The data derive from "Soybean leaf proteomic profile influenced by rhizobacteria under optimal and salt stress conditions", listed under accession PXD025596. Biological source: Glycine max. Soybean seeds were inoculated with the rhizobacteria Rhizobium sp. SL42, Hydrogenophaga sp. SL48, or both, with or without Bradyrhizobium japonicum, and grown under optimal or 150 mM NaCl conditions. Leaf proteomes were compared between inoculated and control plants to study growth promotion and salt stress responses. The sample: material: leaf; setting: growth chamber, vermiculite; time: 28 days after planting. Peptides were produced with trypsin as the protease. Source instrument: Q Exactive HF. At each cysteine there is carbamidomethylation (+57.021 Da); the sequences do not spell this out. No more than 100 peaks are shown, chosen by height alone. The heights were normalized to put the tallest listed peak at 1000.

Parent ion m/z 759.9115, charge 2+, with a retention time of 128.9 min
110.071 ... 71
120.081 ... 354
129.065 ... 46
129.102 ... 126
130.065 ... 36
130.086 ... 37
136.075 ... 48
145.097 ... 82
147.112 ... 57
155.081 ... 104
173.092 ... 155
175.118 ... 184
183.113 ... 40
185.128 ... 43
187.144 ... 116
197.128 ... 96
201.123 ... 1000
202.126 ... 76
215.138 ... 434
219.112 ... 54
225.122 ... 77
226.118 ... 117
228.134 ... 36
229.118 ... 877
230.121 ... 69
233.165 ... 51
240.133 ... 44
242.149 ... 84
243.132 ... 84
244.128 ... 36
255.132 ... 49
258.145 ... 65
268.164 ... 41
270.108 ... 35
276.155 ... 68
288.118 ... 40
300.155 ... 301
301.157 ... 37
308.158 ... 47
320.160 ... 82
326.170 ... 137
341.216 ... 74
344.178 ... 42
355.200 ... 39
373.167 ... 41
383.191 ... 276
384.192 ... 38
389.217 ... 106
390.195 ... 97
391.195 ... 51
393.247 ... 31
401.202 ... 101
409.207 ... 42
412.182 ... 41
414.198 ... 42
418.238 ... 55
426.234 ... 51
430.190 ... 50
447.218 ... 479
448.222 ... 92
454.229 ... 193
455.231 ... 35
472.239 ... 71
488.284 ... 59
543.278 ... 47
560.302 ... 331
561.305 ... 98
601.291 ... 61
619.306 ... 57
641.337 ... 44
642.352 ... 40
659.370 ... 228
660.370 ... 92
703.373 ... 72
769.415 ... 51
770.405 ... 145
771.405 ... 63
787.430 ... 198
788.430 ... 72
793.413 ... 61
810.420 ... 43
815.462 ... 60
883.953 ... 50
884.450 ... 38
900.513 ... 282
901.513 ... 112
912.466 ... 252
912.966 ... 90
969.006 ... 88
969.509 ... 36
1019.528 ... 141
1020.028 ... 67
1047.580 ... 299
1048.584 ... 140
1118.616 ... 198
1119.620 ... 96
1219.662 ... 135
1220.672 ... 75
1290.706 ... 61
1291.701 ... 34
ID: DLATAFIQVLGNEK 99%
Theoretical neutral mass: 1517.8090 Da | Error: -0.3 ppm | Cleavages seen: 12 of 13 | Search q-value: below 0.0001 | Source protein: NAD-dependent epimerase/dehydratase domain-containing protein (LOC100799721, I1NBQ4) | Location: 295-308 | Organism: Glycine max | Neutral mass: 1517.808 Da | Residues the ladder does not order: D1-L2
Annotated peaks: 147.11 [y(1)], 276.16 [y(2)], 390.20 [y(3)], 447.22 [y(4)], 560.30 [y(5)], 659.37 [y(6)], 787.43 [y(7)], 900.51 [y(8)], 1047.58 [y(9)], 1118.62 [y(10)], 1219.66 [y(11)], 1290.71 [y(12)], 229.12 [b(2)], 300.16 [b(3)], 401.20 [b(4)], 472.24 [b(5)], 619.31 [b(6)], 129.10 [y(1)-H2O], 130.09 [y(1)-NH3], 258.15 [y(2)-H2O], 373.17 [y(3)-NH3], 430.19 [y(4)-NH3], 543.28 [y(5)-NH3], 769.42 [y(7)-H2O], 770.41 [y(7)-NH3], 383.19 [b(4)-H2O], 454.23 [b(5)-H2O], 601.29 [b(6)-H2O], 201.12 [a(2)], 145.10 [internal AT-CO], 155.08 [internal AT-H2O], 173.09 [internal AT], 185.13 [internal LA], 219.11 [internal AF], 226.12 [internal ATA-H2O], 228.13 [internal QV], 242.15 [internal IQ], 244.13 [internal ATA], 320.16 [internal TAF], 341.22 [internal IQV], 389.22 [internal FIQ], 391.20 [internal ATAF], 414.20 [internal LGNE], 488.28 [internal FIQV], 120.08 [F immonium], 202.13 [a(2) isotope], 230.12 [b(2) isotope], 301.16 [b(3) isotope], 384.19 [b(4)-H2O isotope], 448.22 [y(4) isotope], 455.23 [b(5)-H2O isotope], 561.31 [y(5) isotope], 660.37 [y(6) isotope], 771.41 [y(7)-NH3 isotope], 788.43 [y(7) isotope], 901.51 [y(8) isotope], 1048.58 [y(9) isotope], 1119.62 [y(10) isotope], 1220.67 [y(11) isotope], 1291.70 [y(12) isotope]